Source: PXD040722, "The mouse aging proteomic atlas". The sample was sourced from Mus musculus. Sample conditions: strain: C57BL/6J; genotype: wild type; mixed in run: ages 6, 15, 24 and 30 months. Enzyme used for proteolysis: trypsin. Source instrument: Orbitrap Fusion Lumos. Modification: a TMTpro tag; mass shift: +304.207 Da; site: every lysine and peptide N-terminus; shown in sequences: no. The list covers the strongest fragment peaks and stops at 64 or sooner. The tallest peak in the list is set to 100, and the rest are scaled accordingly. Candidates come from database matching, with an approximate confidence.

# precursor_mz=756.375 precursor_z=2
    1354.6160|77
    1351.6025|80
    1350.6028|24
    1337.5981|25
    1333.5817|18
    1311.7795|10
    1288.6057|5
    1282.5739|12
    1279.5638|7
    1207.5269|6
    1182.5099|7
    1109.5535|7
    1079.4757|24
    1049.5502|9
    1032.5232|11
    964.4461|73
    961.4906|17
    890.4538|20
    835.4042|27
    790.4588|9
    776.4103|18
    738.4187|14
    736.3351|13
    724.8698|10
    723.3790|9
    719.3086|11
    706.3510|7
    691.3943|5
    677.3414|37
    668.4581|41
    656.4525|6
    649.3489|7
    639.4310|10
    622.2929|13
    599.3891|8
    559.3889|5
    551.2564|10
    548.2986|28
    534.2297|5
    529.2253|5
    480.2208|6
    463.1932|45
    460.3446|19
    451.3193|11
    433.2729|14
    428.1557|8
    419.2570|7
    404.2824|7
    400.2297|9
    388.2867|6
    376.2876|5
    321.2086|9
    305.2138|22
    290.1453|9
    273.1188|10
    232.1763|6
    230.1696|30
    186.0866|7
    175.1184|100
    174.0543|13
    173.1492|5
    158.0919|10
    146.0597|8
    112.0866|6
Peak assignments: 175.12 [y1] | 290.15 [y2] | 480.22 [y3] | 551.26 [y4] | 622.29 [y5] | 736.34 [y6] | 835.40 [y7] | 964.45 [y8] | 1079.48 [y9] | 433.27 [b1] | 548.30 [b2] | 677.34 [b3] | 776.41 [b4] | 890.45 [b5] | 961.49 [b6] | 1032.52 [b7] | 158.09 [y1-NH3] | 273.12 [y2-NH3] | 463.19 [y3-NH3] | 534.23 [y4-NH3] | 719.31 [y6-NH3] | 649.35 [a3] | 186.09 [internal-NA] | 112.09 [R-NH3 immonium] | 305.21 [cleaved tag]
Suggested sequence: QDEVNAAW(kyn)DR
Confidence in the match: 90%
Modifications: oxidation to kynurenine on W8 | Chemical formula: C57[13C]7H99N17[15N]2O23 | Monoisotopic mass: 1510.7337 Da | Backbone bonds with an ion: 9 of 9 | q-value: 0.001 | Protein match: Spectrin alpha chain, erythrocytic 1 (Spta1, P08032) | Protein positions: 237-246 | Protein's organism: Mus musculus | Precursor neutral mass: 1510.735 Da